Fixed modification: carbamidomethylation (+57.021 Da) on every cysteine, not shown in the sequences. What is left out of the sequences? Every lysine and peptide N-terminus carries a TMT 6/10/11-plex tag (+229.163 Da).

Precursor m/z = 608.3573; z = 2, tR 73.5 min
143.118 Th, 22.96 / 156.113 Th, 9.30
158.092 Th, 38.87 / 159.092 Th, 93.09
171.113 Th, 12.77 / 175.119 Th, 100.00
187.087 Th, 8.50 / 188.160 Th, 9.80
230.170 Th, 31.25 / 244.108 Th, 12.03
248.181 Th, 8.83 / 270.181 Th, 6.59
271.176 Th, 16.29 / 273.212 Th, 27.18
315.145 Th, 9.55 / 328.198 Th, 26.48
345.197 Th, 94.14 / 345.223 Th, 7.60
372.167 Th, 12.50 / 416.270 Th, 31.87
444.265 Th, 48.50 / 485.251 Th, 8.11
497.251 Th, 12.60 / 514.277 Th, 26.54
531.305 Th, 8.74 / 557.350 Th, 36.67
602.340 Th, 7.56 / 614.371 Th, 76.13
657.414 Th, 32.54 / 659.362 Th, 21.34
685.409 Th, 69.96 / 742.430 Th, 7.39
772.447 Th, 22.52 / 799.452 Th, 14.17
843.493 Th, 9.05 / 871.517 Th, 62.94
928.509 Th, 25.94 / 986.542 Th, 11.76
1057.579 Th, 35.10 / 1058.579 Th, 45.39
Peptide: DVLGAWGLR 0.99
Elemental formula: C53[13C]4H91N14[15N]O14 | Share of listed intensity explained: 82% | Bond coverage: 8 of 8 | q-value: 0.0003 | Source protein: Dendrin (Ddn, Q80TS7) | Species: Mus musculus | Measured neutral mass: 1214.700 Da | Stretches of unproven order: none
Labelled peaks: y(1) (175.119), y(3) (345.223), y(4) (531.305), y(5) (602.340), y(6) (659.362), y(7) (772.447), y(8) (871.517), b(1) (345.197), b(2) (444.265), b(3) (557.350), b(4) (614.371), b(5) (685.409), b(7) (928.509), y(1)-NH3 (158.092), y(2)-NH3 (271.176), y(3)-NH3 (328.198), y(4)-NH3 (514.277), a(2) (416.270), a(5) (657.414), int LG-CO (143.118), int LG (171.113), int WG (244.108), int VLG (270.181), int GAW (315.145), int GAWG (372.167), imm. W (159.092), intact tag (230.170)

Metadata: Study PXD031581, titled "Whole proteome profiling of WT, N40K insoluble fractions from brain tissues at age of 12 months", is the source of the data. Source species: Mus musculus. The sample: run type: fraction series; material: hippocampus; time: 12 months of age; extract: RIPA-insoluble fraction (8 M urea, 2% SDS); tmt mix: wild type and N40K transgenic; fraction: 32. Digestion was done with trypsin. MS2 spectra: HCD, acquired on Q Exactive HF.